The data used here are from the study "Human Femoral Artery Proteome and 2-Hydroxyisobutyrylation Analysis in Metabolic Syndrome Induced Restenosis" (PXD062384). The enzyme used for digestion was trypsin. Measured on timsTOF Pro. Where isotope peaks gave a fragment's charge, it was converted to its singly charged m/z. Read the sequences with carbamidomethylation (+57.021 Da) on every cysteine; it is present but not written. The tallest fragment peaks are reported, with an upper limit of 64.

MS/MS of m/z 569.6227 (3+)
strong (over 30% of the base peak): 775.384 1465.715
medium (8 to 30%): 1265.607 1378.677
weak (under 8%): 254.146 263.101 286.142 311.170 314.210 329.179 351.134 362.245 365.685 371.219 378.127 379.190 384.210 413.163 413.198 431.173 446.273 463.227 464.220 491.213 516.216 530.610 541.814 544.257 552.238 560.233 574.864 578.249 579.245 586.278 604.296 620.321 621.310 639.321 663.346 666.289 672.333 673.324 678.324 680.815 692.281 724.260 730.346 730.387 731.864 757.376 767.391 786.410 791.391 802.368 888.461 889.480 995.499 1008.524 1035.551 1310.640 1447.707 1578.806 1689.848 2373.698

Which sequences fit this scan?
AGLSLDDFIPGHLQSH (confidence 0.99)

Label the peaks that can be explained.
y5 at 621.310; y6 at 678.324; y7 at 775.384; y8 at 888.461; y9 at 1035.551; y11 at 1265.607; y12 at 1378.677; y13 at 1465.715; y14 at 1578.806; b4 at 329.179; b7 at 672.333; y7-H2O at 757.376; y7-H2O++ at 379.190; b4-H2O at 311.170; b14-NH3 at 1447.707; b15-H2O++ at 767.391; internal-DF at 263.101; internal-LSL at 314.210; internal-DDF at 378.127; internal-LDDF at 491.213

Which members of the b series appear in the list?
b4 and b7.

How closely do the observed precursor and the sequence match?
Calculation gives m/z 569.6214, hence an error of +2.3 ppm.

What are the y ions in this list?
y5, y6, y7, y8, y9, y11, y12, y13 and y14.